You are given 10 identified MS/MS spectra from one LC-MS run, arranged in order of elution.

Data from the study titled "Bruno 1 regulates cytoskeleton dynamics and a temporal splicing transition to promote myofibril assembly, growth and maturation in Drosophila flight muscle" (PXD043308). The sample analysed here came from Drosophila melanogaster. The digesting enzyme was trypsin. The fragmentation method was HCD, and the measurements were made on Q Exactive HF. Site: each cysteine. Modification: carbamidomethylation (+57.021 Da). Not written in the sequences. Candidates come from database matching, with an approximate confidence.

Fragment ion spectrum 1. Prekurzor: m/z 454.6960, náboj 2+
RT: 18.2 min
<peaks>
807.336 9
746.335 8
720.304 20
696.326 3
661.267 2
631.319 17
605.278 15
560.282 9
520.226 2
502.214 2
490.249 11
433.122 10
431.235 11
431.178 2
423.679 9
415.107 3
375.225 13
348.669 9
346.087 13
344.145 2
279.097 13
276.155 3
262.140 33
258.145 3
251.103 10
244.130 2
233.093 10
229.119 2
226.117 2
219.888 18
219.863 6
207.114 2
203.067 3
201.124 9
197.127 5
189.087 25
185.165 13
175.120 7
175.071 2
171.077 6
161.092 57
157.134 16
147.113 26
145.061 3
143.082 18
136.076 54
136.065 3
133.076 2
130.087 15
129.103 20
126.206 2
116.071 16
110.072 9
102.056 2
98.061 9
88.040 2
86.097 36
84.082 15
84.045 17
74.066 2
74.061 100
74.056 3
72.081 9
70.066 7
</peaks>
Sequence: TSDDDIDK (confidence 99%)
Modifications: none; Monoisotopic mass: 907.3771 Da; From protein: Hulk, isoform F (hlk, E1JGY6); Observed mass: 907.377 Da
Annotation: 147.11 = y1; 262.14 = y2; 375.23 = y3; 490.25 = y4; 605.28 = y5; 720.30 = y6; 807.34 = y7; 189.09 = b2; 129.10 = y1-H2O; 130.09 = y1-NH3; 244.13 = y2-H2O; 171.08 = b2-H2O; 74.06 = a1; 161.09 = a2; 175.07 = int(SD-CO); 201.12 = int(DI-CO); 203.07 = int(SD); 229.12 = int(DI); 344.15 = int(DDI); 346.09 = int(DDD); 433.12 = int(SDDD); 84.08 = imm(K-NH3); 86.10 = imm(L/I); 88.04 = imm(D)

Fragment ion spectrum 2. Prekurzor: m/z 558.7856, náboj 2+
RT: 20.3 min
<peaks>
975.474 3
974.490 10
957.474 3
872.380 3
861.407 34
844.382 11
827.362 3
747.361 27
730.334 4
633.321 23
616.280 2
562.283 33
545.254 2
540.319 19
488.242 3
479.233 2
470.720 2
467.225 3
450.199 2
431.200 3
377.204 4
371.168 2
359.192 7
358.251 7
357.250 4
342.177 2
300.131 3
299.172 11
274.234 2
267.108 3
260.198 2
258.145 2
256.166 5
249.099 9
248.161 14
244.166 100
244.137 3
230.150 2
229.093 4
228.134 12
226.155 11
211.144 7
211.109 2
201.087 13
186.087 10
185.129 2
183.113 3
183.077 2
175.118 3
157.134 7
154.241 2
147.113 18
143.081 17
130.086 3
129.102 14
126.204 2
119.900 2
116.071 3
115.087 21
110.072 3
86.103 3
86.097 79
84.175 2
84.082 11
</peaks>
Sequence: AALNNAGQETK (confidence 99%)
Modifications: none; Monoisotopic mass: 1115.5571 Da; From protein: Probable methylcrotonoyl-CoA carboxylase beta chain, mitochondrial (Mccc2, Q9V9A7); Observed mass: 1115.557 Da
Annotation: 147.11 = y1; 248.16 = y2; 377.20 = y3; 562.28 = y5; 633.32 = y6; 747.36 = y7; 861.41 = y8; 974.49 = y9; 143.08 = b2; 256.17 = b3; 129.10 = y1-H2O; 130.09 = y1-NH3; 230.15 = y2-H2O; 359.19 = y3-H2O; 545.25 = y5-NH3; 730.33 = y7-NH3; 844.38 = y8-NH3; 957.47 = y9-NH3; 479.23 = y9-NH3²⁺; 467.23 = b5-NH3; 115.09 = a2; 157.13 = int(AL-CO); 185.13 = int(AL); 186.09 = int(NA); 228.13 = int(LN); 229.09 = int(NN); 299.17 = int(ALN); 300.13 = int(NNA); 342.18 = int(LNN); 371.17 = int(NAGQ); 84.08 = imm(K-NH3); 86.10 = imm(L/I)

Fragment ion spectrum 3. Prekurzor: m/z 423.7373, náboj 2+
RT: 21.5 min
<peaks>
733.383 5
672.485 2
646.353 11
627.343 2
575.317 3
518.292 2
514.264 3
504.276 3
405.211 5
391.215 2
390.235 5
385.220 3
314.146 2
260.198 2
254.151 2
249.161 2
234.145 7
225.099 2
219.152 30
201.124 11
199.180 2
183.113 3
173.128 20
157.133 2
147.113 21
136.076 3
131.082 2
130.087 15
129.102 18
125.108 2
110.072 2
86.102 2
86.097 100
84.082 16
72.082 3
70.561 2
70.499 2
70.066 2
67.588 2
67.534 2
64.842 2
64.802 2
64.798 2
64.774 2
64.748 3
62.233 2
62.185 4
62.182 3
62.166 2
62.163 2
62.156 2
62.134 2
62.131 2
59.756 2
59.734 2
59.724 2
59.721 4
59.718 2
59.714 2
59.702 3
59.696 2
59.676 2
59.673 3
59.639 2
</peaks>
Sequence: LSAANGVSK (confidence 99%)
Modifications: none; Monoisotopic mass: 845.4607 Da; From protein: Phosphoglucomutase 1 (Pgm1, Q9VUY9); Observed mass: 845.460 Da
Annotation: 147.11 = y1; 234.15 = y2; 390.24 = y4; 504.28 = y5; 575.32 = y6; 646.35 = y7; 733.38 = y8; 201.12 = b2; 514.26 = b6; 129.10 = y1-H2O; 130.09 = y1-NH3; 183.11 = b2-H2O; 254.15 = b3-H2O; 173.13 = a2; 314.15 = int(AANG); 72.08 = imm(V); 84.08 = imm(K-NH3); 86.10 = imm(L/I)

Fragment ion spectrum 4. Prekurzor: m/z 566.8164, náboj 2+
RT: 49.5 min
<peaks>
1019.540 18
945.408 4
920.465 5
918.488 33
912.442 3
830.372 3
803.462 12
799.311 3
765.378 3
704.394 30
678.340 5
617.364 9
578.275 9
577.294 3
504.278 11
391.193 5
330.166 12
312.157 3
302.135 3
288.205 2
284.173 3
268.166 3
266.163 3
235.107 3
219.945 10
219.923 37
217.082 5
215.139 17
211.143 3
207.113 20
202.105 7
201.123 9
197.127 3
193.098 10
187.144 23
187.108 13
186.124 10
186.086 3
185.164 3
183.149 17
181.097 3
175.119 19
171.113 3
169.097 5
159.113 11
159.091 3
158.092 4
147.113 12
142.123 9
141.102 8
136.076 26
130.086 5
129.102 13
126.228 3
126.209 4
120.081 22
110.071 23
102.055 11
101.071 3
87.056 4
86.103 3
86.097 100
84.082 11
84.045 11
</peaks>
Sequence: ITDVSLISER (confidence 99%)
Modifications: none; Monoisotopic mass: 1131.6136 Da; Observed mass: 1131.618 Da
Annotation: 175.12 = y1; 391.19 = y3; 504.28 = y4; 617.36 = y5; 704.39 = y6; 803.46 = y7; 918.49 = y8; 1019.54 = y9; 215.14 = b2; 330.17 = b3; 158.09 = y1-NH3; 197.13 = b2-H2O; 312.16 = b3-H2O; 187.14 = a2; 159.11 = int(VS-CO); 169.10 = int(VS-H2O); 187.11 = int(VS); 201.12 = int(SL); 217.08 = int(TD); 302.14 = int(DVS); 84.05 = imm(E-H2O); 86.10 = imm(L/I); 102.06 = imm(E)

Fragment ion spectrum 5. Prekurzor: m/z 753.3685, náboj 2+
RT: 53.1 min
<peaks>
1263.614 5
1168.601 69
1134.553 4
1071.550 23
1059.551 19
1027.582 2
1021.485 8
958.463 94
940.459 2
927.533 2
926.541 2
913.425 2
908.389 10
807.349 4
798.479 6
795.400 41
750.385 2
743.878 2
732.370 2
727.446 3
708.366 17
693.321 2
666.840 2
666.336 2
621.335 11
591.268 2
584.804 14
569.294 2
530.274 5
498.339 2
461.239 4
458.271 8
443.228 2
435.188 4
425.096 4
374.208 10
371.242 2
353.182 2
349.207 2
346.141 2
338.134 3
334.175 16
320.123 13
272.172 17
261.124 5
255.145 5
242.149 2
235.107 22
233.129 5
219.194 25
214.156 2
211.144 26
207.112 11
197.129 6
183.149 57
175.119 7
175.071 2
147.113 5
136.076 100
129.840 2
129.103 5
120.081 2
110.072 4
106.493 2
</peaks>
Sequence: SSYPIYSSYSVPR (confidence 99%)
Modifications: none; Monoisotopic mass: 1504.7198 Da; From protein: Uncharacterized protein CG45076 (CG45076, C0HK92); Observed mass: 1504.722 Da
Annotation: 175.12 = y1; 272.17 = y2; 371.24 = y3; 458.27 = y4; 621.34 = y5; 708.37 = y6; 795.40 = y7; 958.46 = y8; 1071.55 = y9; 1168.60 = y10; 584.80 = y10²⁺; 666.34 = y11²⁺; 175.07 = b2; 338.13 = b3; 435.19 = b4; 255.15 = y2-NH3; 940.46 = y8-H2O; 320.12 = b3-H2O; 693.32 = b6-H2O; 183.15 = int(PI-CO); 197.13 = int(VP); 211.14 = int(PI); 233.13 = int(YP-CO); 261.12 = int(YP); 374.21 = int(YPI); 461.24 = int(SYPI); 136.08 = imm(Y); 666.84 = y11²⁺ isotope

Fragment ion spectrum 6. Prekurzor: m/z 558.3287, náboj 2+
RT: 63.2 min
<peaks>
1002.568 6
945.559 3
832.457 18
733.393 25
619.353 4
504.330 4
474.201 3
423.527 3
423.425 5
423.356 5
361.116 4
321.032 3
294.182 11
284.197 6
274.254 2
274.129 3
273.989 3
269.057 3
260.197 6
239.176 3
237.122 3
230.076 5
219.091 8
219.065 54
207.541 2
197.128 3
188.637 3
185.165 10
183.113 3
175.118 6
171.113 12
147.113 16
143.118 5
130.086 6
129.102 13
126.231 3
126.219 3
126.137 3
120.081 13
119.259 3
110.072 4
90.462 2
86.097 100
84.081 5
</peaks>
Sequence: LGLVNDMLLK (confidence 99%)
Modifications: none; Monoisotopic mass: 1114.6420 Da; Observed mass: 1114.643 Da
Annotation: 147.11 = y1; 260.20 = y2; 504.33 = y4; 619.35 = y5; 733.39 = y6; 832.46 = y7; 945.56 = y8; 1002.57 = y9; 171.11 = b2; 284.20 = b3; 129.10 = y1-H2O; 130.09 = y1-NH3; 143.12 = a2; 230.08 = int(ND); 361.12 = int(NDM); 474.20 = int(NDML); 84.08 = imm(K-NH3); 86.10 = imm(L/I)

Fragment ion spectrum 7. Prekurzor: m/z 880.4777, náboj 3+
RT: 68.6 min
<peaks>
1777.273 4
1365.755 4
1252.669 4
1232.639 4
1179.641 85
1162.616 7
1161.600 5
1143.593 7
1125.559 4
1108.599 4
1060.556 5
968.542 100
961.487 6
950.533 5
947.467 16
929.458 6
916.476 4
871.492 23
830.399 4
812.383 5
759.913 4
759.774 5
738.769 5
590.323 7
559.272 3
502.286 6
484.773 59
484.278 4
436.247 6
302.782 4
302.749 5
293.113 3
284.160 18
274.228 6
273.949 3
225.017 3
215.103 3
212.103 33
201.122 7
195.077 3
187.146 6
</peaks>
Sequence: VTSTLSSDGVLTISVPNPPGVQETLK (confidence 90%)
Modifications: none; Monoisotopic mass: 2638.4065 Da; From protein: Heat shock protein 22 (Hsp22, P02515); Observed mass: 2638.411 Da
Annotation: 871.49 = y8; 436.25 = y8²⁺; 968.54 = y9; 484.77 = y9²⁺; 1179.64 = y11; 590.32 = y11²⁺; 1365.76 = y13; 201.12 = b2; 502.29 = b5; 947.47 = b10; 1060.56 = b11; 1161.60 = b12; 950.53 = y9-H2O; 1162.62 = y11-NH3; 484.28 = b5-H2O; 830.40 = b9-H2O; 929.46 = b10-H2O; 1143.59 = b12-H2O; 212.10 = int(PN); 284.16 = int(SVP)

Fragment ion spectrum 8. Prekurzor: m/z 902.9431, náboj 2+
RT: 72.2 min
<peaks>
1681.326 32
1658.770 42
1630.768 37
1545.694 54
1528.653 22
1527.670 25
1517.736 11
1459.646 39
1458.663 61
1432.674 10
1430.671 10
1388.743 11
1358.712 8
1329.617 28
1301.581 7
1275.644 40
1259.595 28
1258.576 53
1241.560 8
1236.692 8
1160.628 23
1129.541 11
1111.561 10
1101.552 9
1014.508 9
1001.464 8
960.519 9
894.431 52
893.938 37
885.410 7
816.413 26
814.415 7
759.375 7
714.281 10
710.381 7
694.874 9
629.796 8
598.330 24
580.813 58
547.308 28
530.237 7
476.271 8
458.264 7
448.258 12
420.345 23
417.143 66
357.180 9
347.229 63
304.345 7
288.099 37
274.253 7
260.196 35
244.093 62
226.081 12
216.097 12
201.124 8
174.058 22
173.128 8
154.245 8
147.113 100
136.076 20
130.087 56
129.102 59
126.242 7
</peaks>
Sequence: [+42.0106]-MNELDSLRQEAESLK (confidence 99%)
Modifications: acetylation on the N-terminus; Monoisotopic mass: 1803.8673 Da; From protein: Guanine nucleotide-binding protein subunit beta-1 (Gbeta13F, P26308); Observed mass: 1803.872 Da
Annotation: 147.11 = y1; 260.20 = y2; 347.23 = y3; 476.27 = y4; 547.31 = y5; 960.52 = y8; 1160.63 = y10; 580.81 = y10²⁺; 1275.64 = y11; 1388.74 = y12; 694.87 = y12²⁺; 816.41 = y14²⁺; 174.06 = b1; 288.10 = b2; 417.14 = b3; 530.24 = b4; 1001.46 = b8; 1129.54 = b9; 1258.58 = b10; 629.80 = b10²⁺; 1329.62 = b11; 1458.66 = b12; 1545.69 = b13; 1658.77 = b14; 129.10 = y1-H2O; 130.09 = y1-NH3; 458.26 = y4-H2O; 714.28 = b6-H2O; 1241.56 = b10-NH3; 1527.67 = b13-H2O; 1528.65 = b13-NH3; 1630.77 = a14; 893.94 = parent-H2O²⁺; 894.43 = parent-NH3²⁺; 173.13 = int(SL-CO); 201.12 = int(SL); 216.10 = int(NE-CO); 226.08 = int(NE-H2O); 244.09 = int(NE); 357.18 = int(NEL)

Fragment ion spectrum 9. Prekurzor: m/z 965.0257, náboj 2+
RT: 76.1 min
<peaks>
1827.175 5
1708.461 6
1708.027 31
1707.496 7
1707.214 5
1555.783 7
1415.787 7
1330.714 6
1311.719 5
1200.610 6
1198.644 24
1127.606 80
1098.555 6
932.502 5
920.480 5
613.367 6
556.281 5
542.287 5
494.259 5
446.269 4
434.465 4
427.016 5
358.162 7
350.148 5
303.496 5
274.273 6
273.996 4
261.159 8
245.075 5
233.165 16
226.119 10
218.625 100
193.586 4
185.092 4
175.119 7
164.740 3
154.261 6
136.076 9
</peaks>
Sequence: IFLDELAPENVLEVTAR (confidence 90%)
Modifications: none; Monoisotopic mass: 1928.0255 Da; From protein: E3 ubiquitin-protein ligase Ufd4 (Ufd4, Q9VL06); Observed mass: 1928.037 Da
Annotation: 175.12 = y1; 446.27 = y4; 1127.61 = y10; 1198.64 = y11; 1311.72 = y12; 1555.78 = y14; 261.16 = b2; 233.17 = a2; 358.16 = int(LDE)

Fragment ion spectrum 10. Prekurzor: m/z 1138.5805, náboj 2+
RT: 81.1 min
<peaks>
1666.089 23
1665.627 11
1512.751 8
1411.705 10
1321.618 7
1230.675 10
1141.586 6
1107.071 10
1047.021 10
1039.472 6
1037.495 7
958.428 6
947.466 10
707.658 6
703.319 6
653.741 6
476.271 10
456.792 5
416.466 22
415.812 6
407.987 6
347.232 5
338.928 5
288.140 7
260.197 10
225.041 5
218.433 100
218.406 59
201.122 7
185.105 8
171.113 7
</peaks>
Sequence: LAPTPFHTFEMMNALVTDLK (confidence 90%)
Modifications: none; Monoisotopic mass: 2275.1381 Da; From protein: 5-aminolevulinate synthase (Alas, Q8T4G6); Observed mass: 2275.146 Da
Annotation: 260.20 = y2; 476.27 = y4; 1411.71 = y12; 1512.75 = y13; 947.47 = y16²⁺; 1141.59 = b10; 1037.50 = y18-H2O²⁺